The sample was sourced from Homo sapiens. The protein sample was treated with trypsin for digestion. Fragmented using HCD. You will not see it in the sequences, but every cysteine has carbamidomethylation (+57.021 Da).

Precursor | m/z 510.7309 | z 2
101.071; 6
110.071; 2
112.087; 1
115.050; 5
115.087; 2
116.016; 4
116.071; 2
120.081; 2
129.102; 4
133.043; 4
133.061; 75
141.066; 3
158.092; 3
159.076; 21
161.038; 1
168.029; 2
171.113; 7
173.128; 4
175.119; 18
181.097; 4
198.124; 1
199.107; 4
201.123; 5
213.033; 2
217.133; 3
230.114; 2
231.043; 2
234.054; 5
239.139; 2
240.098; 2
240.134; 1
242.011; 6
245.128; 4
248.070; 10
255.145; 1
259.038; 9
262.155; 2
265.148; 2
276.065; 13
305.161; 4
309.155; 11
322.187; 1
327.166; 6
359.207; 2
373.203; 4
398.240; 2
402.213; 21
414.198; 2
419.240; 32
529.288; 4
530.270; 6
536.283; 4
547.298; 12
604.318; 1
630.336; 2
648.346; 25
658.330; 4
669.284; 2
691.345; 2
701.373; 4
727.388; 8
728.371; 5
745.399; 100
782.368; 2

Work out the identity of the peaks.
745.40: y6, 419.24: y3, 648.35: y5, 402.21: y3-NH3, 175.12: y1, 276.07: b2, 547.30: y4, 309.16: int(PTQ-H2O), 248.07: a2, 727.39: y6-H2O, 171.11: int(PT-CO), 101.07: Q immonium, 327.17: int(PTQ), 530.27: y4-NH3, 728.37: y6-NH3, 373.20: y6 2+, 181.10: int(PT-H2O), 199.11: int(PT), 245.13: int(PF), 529.29: y4-H2O, 305.16: y2-NH3, 133.04: C(cam) immonium, 217.13: int(PF-CO), 158.09: y1-NH3, 630.34: y5-H2O, 120.08: F immonium, 230.11: int(TQ), 322.19: y2, 112.09: R-NH3 immonium

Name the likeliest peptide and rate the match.
DCPTQPFR
Conf.: near certain
Close rivals: none in contention

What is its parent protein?
Low-density lipoprotein receptor-related protein 2 (LRP2, P98164), residues 1304 to 1311.

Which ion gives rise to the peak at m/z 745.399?
It is y6 at m/z 745.399: the last 6 residues (PTQPFR), charge 1+.

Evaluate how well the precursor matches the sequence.
By calculation the m/z is 510.7320, which means an error of -2.2 ppm.